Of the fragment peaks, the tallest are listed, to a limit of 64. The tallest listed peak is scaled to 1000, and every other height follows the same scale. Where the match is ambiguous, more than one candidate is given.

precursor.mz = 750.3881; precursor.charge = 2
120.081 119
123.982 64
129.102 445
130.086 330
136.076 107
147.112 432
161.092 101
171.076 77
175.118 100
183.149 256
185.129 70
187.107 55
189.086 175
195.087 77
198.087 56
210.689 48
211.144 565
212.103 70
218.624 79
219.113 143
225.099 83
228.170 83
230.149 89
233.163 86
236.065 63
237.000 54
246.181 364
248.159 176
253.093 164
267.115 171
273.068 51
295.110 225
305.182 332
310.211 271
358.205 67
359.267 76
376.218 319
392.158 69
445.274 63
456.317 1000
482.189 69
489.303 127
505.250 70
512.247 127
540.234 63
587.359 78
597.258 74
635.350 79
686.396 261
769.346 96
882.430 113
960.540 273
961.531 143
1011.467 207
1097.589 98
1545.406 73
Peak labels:
y1+ 147.112
y2+ 248.159
y3+ 305.182
y4+ 376.218
y5+ 489.303
y10+ 960.540
y11+ 1097.589
b2+ 189.086
b5+ 540.234
b6+ 597.258
b8+ 769.346
b9+ 882.430
b10+ 1011.467
y1-H2O+ 129.102
y1-NH3+ 130.086
y2-H2O+ 230.149
y4-H2O+ 358.205
b2-H2O+ 171.076
a2+ 161.092
a5+ 512.247
Candidates, best first:
* TSVDHGTALELAGTK, probability 99%
Formula: C63H106N18O24; Matched intensity: 41%; Bond coverage: 11 of 14; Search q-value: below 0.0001; Organism: Proteus mirabilis; Measured neutral mass: 1498.762 Da; Residues the ladder does not order: T1-S2, V3-D4, T7-A8

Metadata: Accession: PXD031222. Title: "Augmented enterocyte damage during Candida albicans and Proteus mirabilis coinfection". The study covers Candida albicans and Proteus mirabilis HI4320. Experimental condition: strain: HI4320; medium: KBM cell culture medium; treatment: none (unconditioned medium); time: 5 h. The proteins had been digested by trypsin. Source instrument: Q Exactive HF.